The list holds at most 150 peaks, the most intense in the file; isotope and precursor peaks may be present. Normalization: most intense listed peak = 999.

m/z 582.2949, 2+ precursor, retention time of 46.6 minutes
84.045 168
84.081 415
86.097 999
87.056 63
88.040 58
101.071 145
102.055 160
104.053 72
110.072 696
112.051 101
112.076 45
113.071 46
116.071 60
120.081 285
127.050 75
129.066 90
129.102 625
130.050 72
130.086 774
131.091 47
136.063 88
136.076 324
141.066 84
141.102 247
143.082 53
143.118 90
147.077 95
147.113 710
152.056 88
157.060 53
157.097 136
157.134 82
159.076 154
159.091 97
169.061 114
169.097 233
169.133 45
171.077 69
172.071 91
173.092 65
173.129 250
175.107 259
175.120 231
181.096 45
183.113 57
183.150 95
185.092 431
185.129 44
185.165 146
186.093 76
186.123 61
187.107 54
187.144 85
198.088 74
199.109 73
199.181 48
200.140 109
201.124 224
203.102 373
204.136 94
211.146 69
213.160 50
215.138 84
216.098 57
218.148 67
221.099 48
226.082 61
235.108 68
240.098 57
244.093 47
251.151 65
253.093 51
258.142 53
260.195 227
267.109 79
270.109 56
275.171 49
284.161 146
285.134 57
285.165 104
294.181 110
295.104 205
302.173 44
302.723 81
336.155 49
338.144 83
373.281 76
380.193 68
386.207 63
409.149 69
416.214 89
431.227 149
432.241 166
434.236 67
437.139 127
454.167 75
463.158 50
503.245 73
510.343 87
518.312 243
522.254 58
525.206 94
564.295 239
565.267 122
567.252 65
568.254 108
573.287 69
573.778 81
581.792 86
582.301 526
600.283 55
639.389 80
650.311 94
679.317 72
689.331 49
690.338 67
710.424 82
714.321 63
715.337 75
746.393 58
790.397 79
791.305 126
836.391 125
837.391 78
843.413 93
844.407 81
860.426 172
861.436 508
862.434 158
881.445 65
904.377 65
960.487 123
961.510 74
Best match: [Gln->pyro-Glu]-QGGNNAEHILK
Certainty: almost certain
Theoretical neutral mass: 1162.5731 Da; Explained intensity: 36%; Bond coverage: 8 of 10; Organism: Caenorhabditis elegans
Labelled peaks:
Imm-L/I 86.097
y1-NH3+ 130.086
y1+ 147.113
Imm-H 110.072
y1-H2O+ 129.102
Imm-K-NH3 84.081
y2+ 260.195
a1+ 84.045
Imm-E 102.055
Imm-Q 101.071
b5-NH3+ 437.139
b8+ 791.305
b2+ 169.061
b6+ 525.206
y4+ 510.343
a2+ 141.066
internal-AEH 338.144
y6+ 710.424
precursor-NH3++ 573.778
y5+ 639.389
y3+ 373.281
b5+ 454.167
a3+ 198.088
precursor-H2O++ 573.287
internal-EHI 380.193
b9+ 904.377
Imm-N 87.056
b3+ 226.082
y1-NH3+ iso1 131.091

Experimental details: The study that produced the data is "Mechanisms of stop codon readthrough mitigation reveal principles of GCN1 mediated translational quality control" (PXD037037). The study's record names Caenorhabditis elegans and Homo sapiens. Proteins were subjected to digestion with trypsin. The instrument was Q Exactive HF, and the fragmentation method was HCD.